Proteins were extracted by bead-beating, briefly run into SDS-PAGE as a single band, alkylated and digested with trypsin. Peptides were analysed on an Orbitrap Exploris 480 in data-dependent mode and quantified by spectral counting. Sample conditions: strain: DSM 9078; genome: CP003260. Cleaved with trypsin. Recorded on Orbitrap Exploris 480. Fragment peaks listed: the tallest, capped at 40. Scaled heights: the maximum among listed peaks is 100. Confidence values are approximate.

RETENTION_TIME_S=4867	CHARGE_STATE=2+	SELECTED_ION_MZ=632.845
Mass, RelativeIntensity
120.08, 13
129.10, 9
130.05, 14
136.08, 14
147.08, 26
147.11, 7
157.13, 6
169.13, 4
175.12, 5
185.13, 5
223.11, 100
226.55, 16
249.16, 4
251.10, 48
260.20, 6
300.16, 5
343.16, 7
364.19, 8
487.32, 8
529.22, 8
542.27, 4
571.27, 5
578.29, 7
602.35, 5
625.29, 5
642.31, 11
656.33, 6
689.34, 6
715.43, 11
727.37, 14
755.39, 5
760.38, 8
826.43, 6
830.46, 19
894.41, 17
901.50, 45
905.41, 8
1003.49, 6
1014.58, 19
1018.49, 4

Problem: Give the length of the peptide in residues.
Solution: Residues: 11.

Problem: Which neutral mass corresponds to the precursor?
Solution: (m/z − 1.00728) × 2 = 1263.675 Da.

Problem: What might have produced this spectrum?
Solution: SYIADIDNIIK [confident]

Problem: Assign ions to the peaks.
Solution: [(129.10, "y1-H2O+"), (136.08, "Y immonium"), (147.11, "y1+"), (157.13, "int. IA-CO"), (185.13, "int. IA"), (223.11, "a2+"), (251.10, "b2+"), (260.20, "y2+"), (300.16, "int. IAD"), (343.16, "int. IDN"), (364.19, "b3+"), (487.32, "y4+"), (602.35, "y5+"), (715.43, "y6+"), (830.46, "y7+"), (901.50, "y8+"), (1014.58, "y9+")]

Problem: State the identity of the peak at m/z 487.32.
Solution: Ion y4+ is the peak at m/z 487.32: the last 4 residues (NIIK), charge 1+.

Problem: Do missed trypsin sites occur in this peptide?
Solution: None present.